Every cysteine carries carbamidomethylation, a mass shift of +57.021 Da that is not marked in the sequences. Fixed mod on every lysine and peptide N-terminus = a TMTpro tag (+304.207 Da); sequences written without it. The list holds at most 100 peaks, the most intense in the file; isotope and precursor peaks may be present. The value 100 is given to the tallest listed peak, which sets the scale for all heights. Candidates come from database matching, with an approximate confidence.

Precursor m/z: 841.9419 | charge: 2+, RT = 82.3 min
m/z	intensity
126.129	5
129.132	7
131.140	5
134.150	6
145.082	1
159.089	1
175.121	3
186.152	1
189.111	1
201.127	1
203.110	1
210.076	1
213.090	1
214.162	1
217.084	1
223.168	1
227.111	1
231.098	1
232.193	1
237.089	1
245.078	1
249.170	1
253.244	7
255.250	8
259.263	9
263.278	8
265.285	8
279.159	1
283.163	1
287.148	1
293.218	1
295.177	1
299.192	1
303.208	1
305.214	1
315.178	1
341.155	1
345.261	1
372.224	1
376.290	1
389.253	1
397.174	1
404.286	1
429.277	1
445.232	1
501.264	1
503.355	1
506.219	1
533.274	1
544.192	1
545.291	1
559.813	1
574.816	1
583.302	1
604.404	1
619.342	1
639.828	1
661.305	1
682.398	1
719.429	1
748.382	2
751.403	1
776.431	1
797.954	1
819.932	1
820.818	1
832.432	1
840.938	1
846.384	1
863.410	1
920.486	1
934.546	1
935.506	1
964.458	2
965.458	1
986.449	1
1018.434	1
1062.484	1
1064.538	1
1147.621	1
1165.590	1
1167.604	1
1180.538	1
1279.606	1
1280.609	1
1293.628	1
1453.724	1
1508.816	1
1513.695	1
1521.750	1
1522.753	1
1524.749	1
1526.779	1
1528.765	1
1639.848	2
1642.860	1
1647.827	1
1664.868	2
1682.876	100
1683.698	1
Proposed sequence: VVTDTDETELTR - 90%
Elemental formula: C64[13C]7H120N16[15N]2O28
Mass error: -0.1 ppm
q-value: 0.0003
From protein: Eukaryotic translation initiation factor 2 subunit 1 (Eif2s1, G3H1M4)
Protein positions: 277-288
Fragment annotation:
- 126.129: tag reporter
- 129.132: tag reporter
- 131.140: tag reporter
- 134.150: tag reporter
- 175.121: y(1)
- 305.214: cleaved tag
- 372.224: y(3)-NH3
- 376.290: a(1)
- 389.253: y(3)
- 404.286: b(1)
- 501.264: y(4)-NH3
- 503.355: b(2)
- 604.404: b(3)
- 619.342: y(5)
- 719.429: b(4)
- 748.382: y(6)
- 846.384: y(7)-NH3
- 863.410: y(7)
- 935.506: b(6)
- 964.458: y(8)
- 965.458: y(8) M+1
- 1062.484: y(9)-NH3
- 1064.538: b(7)
- 1165.590: b(8)
- 1180.538: y(10)
- 1279.606: y(11)
- 1280.609: y(11) M+1
- 1682.876: parent

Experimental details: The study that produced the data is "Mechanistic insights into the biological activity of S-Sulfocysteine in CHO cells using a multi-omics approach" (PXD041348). Organism: Cricetulus griseus. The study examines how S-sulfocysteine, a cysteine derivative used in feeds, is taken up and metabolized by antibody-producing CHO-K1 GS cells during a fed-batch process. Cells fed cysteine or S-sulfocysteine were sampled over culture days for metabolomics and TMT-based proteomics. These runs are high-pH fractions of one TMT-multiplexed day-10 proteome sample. Recorded for this sample: run type: fraction series; strain: CHO-K1 GS; material: cells; extract: tryptic peptides, high pH reversed-phase fraction; fraction: fraction 1. The peptides result from digestion with trypsin. Data were collected on timsTOF Pro.